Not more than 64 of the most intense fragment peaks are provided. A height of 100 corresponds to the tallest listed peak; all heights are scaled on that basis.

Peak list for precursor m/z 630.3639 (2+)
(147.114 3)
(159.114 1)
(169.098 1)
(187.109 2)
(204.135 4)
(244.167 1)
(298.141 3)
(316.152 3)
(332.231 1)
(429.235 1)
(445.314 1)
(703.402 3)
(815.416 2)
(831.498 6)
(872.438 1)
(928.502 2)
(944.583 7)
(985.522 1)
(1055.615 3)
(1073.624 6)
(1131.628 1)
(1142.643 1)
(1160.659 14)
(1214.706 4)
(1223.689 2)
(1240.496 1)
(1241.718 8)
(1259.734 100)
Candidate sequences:
1. VSELKEELK[Carbamidomethyl]K | favoured
2. VSELKEELKK[Carbamidomethyl] | outside chance
What each peak is, taking the likeliest candidate: y1 (147.114); y2 (332.231); y3 (445.314); y5 (703.402); y6 (831.498); y7 (944.583); y8 (1073.624); y9 (1160.659); b2 (187.109); b3 (316.152); b4 (429.235); b7 (815.416); b8 (928.502); y8-H2O (1055.615); y9-H2O (1142.643); b2-H2O (169.098); b3-H2O (298.141); a2 (159.114); prec (1259.734)

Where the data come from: Species sampled: Homo sapiens. Proteolysis was carried out with trypsin. The mass spectrometer was Orbitrap Exploris 480. These are deconvoluted peaks, so an ion of higher charge, the precursor included, can appear at its 1+ m/z.